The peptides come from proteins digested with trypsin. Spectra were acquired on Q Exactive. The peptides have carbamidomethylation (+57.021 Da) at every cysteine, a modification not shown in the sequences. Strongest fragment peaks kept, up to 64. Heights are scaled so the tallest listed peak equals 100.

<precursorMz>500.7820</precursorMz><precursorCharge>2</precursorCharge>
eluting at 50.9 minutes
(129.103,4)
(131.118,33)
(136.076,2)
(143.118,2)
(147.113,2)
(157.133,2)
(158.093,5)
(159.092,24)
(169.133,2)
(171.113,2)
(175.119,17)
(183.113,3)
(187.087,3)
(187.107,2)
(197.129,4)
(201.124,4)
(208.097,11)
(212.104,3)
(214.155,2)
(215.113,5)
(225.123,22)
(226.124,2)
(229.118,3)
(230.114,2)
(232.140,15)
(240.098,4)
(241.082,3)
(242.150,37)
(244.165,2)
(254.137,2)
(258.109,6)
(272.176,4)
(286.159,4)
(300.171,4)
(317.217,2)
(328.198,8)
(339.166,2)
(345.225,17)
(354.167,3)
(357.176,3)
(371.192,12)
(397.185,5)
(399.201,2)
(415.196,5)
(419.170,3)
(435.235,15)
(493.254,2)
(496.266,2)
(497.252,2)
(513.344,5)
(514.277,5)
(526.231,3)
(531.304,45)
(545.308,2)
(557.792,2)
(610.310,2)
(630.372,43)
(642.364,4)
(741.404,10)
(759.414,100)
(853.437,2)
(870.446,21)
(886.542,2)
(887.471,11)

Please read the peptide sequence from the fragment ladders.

The 2+ precursor at m/z 500.7820 corresponds to a neutral mass of 999.549 Da.

y ladder, starting at 19.018 for water plus a proton, read from the C-terminus:
y1 175.119: +156.101 = R
y2 232.140: +57.021 = G
y3 345.225: +113.085 = L/I
y4 531.304: +186.079 = W
y5 630.372: +99.068 = V
y6 759.414: +129.042 = E
y7 887.471: +128.057 = Q
MH+ minus the last y ion: 113.09 = L/I

Reading the b ions from the N-terminus, with a proton (1.007) as the start:
b2 242.150: +241.143 = tentatively L/I + Q, order unknown
b3 371.192: +129.042 = E

The peptide in the match is LQEVWLGR, at 999.550 Da by calculation. These steps cannot tell L from I.

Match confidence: confident
Fragment ions: 175.119: y1, 232.140: y2, 345.225: y3, 531.304: y4, 630.372: y5, 759.414: y6, 887.471: y7, 242.150: b2, 371.192: b3, 158.093: y1-NH3, 215.113: y2-NH3, 328.198: y3-NH3, 514.277: y4-NH3, 741.404: y6-H2O, 870.446: y7-NH3, 435.235: y7-H2O++, 225.123: b2-NH3, 354.167: b3-NH3, 214.155: a2, 143.118: int(LG-CO), 171.113: int(LG), 201.124: int(EV-CO), 229.118: int(EV), 230.114: int(QE-CO), 240.098: int(QE-H2O), 258.109: int(QE), 272.176: int(WL-CO), 286.159: int(VW), 300.171: int(WL), 339.166: int(QEV-H2O), 357.176: int(QEV), 397.185: int(EVW-H2O), 415.196: int(EVW), 159.092: immonium W, 226.124: b2-NH3 M+1